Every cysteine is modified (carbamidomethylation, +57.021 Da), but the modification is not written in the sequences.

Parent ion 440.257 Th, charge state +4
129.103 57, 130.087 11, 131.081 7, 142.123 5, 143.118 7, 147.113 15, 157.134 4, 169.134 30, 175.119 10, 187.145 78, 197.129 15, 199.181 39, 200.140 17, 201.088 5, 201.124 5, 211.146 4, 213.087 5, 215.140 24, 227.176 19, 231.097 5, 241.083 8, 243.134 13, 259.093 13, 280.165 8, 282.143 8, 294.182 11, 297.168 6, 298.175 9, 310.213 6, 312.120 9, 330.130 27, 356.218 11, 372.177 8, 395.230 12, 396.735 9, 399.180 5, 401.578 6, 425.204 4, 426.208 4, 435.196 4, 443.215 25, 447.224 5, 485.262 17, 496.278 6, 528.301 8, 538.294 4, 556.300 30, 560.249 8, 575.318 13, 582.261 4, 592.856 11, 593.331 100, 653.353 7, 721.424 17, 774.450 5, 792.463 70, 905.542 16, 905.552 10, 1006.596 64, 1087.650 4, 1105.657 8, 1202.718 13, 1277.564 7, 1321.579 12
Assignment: IIEEAPVTIAKPTTFK
ID confidence: near certain
Lower-ranked matches: -
Elemental formula: C82H136N18O24
Theoretical neutral mass: 1756.9975 Da
Intensity explained: 89%
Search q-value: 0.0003
From protein: Biotin carboxylase (SMACR_09567, A0A8S8ZG96)
Position in protein: 320-335
Measured neutral mass: 1756.999 Da
Stretches of unproven order: none
Marked peaks: 147.11 is y1; 294.18 is y2; 395.23 is y3; 496.28 is y4; 593.33 is y5; 297.17 is y5²⁺; 721.42 is y6; 792.46 is y7; 396.74 is y7²⁺; 905.54 is y8; 1006.60 is y9; 1105.66 is y10; 1202.72 is y11; 401.58 is y11³⁺; 227.18 is b2; 356.22 is b3; 485.26 is b4; 556.30 is b5; 653.35 is b6; 129.10 is y1-H2O; 130.09 is y1-NH3; 575.32 is y5-H2O; 774.45 is y7-H2O; 1087.65 is y10-H2O; 592.86 is y11-H2O²⁺; 538.29 is b5-H2O; 199.18 is a2; 528.30 is a5; 169.13 is int(PV-CO); 187.15 is int(TI-CO); 197.13 is int(PV); 200.14 is int(AK); 201.09 is int(EA); 201.12 is int(VT); 215.14 is int(TI); 231.10 is int(EE-CO); 241.08 is int(EE-H2O); 243.13 is int(IE); 259.09 is int(EE); 280.17 is int(PVT-H2O); 298.18 is int(PVT); 312.12 is int(EEA-H2O); 330.13 is int(EEA); 372.18 is int(IEE); 443.22 is int(IEEA); 447.22 is int(PTTF)

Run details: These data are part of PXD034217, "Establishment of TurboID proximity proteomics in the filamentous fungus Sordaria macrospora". Source organism: Sordaria macrospora. Digestion protease: trypsin. Instrument of acquisition: Q Exactive HF. These are deconvoluted peaks, so an ion of higher charge, the precursor included, can appear at its 1+ m/z.